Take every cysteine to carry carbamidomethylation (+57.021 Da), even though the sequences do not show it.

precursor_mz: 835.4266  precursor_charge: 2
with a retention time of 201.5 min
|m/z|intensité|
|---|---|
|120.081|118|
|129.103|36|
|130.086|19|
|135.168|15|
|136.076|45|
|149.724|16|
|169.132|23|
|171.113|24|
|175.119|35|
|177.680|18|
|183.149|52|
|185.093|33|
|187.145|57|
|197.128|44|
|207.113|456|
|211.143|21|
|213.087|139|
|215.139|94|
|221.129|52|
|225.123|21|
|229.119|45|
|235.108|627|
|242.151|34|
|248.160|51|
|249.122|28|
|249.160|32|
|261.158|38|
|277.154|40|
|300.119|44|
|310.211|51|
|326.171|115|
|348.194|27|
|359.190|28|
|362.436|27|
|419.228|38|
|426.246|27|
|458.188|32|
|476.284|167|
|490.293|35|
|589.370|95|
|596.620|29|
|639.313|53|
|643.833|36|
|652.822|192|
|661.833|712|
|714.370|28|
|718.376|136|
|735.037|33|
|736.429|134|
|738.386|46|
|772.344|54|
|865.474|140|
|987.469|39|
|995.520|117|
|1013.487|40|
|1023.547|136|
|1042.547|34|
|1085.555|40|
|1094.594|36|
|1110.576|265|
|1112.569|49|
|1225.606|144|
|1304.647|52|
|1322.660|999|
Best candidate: SFIPDSGTEFISLTR
Estimated confidence: 99%
Not ruled out: none close
Modifications: none; Elemental formula: C75H116N18O25; Calculated monoisotopic mass: 1668.8359 Da; Mass error: +1.6 ppm; Share of listed intensity explained: 79%; Source protein: DENN domain-containing protein 2D (DENND2D, Q9H6A0); Order taken from the database: S1-F2, G7-T8, S12-T14
Labelled peaks: 120.081 -> immonium F | 175.119 -> y1 | 183.149 -> IP-CO internal | 185.093 -> PD-CO internal | 187.145 -> LT-CO internal | 197.128 -> LT-H2O internal | 207.113 -> a2 | 211.143 -> IP internal | 213.087 -> PD internal | 215.139 -> LT internal | 235.108 -> b2 | 261.158 -> FI internal | 300.119 -> PDS internal | 326.171 -> IPD internal | 348.194 -> b3 | 458.188 -> PDSGT internal | 476.284 -> y4 | 589.370 -> y5 | 652.822 -> y12-H2O 2+ | 661.833 -> y12 2+ | 718.376 -> y13 2+ | 736.429 -> y6 | 865.474 -> y7 | 1023.547 -> y9 | 1110.576 -> y10 | 1225.606 -> y11 | 1304.647 -> y12-H2O | 1322.660 -> y12

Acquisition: The biological material was derived from Homo sapiens. Recorded for this sample: material: peripheral blood mononuclear cell nuclear extract; treatment: none (nuclear proteome); extract: nuclear extract, FASP digest; method: label-free, SAX fractionation; fraction: SAX pH 5. Proteins were digested with trypsin. The fragments were produced by HCD.